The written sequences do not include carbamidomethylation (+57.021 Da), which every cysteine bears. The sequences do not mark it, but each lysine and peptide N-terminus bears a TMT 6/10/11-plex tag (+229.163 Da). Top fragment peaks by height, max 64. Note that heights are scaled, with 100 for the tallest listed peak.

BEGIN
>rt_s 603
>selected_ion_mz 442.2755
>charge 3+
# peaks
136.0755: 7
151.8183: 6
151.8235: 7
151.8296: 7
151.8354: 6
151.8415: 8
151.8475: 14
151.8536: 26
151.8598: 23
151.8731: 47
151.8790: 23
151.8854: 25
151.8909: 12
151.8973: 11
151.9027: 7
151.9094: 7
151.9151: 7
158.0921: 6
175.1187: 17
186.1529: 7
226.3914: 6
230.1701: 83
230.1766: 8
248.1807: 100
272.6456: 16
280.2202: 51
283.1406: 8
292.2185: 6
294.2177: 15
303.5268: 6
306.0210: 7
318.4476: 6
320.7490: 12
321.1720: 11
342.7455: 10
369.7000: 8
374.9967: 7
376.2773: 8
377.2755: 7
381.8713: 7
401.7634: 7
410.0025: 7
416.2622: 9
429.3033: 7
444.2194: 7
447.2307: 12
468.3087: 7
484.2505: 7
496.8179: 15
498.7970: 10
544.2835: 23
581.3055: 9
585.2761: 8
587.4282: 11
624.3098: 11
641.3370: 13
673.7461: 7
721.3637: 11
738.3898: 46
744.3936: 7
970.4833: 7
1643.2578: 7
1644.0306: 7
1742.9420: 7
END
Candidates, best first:
1. KPPPGGASR	firm
Mods: only the fixed ones | Mass error: +1.4 ppm | Protein match: Muscarinic acetylcholine receptor M4 (Chrm4, P08485) | Position in protein: 255-263 | Precursor neutral mass: 1323.805 Da | Order taken from the database: A7-S8
Peak identities: cleaved tag at 230.1701 | y8 at 738.3898 | y6 at 544.2835 | y1 at 175.1187 | y6^2 at 272.6456 | b1^2 at 294.2177 | b6^2 at 496.8179 | y7 at 641.3370 | y5 at 447.2307 | y8-NH3 at 721.3637 | b1 at 587.4282 | y7^2 at 321.1720 | y7-NH3 at 624.3098 | b2^2 at 342.7455 | y8^2 at 369.7000 | internal PGGA at 283.1406 | b5^2 at 468.3087 | y1-NH3 at 158.0921

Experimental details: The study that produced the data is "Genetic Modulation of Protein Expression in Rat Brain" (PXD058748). This one is from Rattus norvegicus. Sample conditions: material: whole brain. Protein digestion was performed with trypsin. The spectra come from Orbitrap Fusion, and fragmentation was by HCD.